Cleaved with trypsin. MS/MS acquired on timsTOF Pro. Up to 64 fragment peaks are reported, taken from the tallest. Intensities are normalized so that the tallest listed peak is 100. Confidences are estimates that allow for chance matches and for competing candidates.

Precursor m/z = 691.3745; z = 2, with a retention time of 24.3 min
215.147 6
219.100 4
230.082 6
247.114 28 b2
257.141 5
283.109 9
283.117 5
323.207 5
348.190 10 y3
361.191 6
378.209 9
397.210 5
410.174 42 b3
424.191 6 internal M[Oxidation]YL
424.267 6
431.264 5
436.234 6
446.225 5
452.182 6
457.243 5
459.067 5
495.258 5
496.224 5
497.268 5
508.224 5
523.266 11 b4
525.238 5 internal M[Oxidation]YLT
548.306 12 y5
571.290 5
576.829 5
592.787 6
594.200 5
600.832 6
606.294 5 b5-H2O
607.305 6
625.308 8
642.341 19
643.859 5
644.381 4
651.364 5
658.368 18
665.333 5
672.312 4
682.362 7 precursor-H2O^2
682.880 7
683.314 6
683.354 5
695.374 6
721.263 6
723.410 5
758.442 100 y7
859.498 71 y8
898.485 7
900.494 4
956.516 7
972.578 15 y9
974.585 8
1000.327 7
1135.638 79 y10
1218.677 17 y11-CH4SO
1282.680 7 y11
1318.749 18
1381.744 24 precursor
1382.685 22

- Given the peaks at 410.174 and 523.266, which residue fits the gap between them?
  Spacing 113.092 -> leucine or isoleucine (L/I), residue mass 113.084.

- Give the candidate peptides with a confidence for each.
  VM[Oxidation]YLTPLLSSNK (99%)

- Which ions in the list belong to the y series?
  y3, y5, y7, y8, y9, y10 and y11.